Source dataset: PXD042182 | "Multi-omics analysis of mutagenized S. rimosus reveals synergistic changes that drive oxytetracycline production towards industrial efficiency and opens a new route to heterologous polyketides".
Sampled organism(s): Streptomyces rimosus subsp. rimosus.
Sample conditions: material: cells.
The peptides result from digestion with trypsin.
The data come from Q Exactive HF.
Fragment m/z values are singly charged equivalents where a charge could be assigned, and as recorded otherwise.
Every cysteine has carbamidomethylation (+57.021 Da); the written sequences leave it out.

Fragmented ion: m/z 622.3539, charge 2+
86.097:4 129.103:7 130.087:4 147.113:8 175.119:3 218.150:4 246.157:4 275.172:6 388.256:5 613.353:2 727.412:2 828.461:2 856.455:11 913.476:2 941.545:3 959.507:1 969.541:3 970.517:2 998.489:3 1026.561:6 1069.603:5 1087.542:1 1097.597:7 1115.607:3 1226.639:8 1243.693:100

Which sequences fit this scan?
KREELAELGAK
Assignment confidence: 99%
Close rivals: none close

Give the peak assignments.
147.113: y1+ +K
218.150: y2+ +A
275.172: y3+ +G
388.256: y4+ +L
959.507: y9+
1115.607: y10+ +R
727.412: b6+
856.455: b7+ +E
969.541: b8+ +L
1026.561: b9+ +G
1097.597: b10+ +A
129.103: y1-H2O+
130.087: y1-NH3+
828.461: a7+
941.545: a8+
1069.603: a10+
613.353: precursor-H2O++
86.097: immonium L/I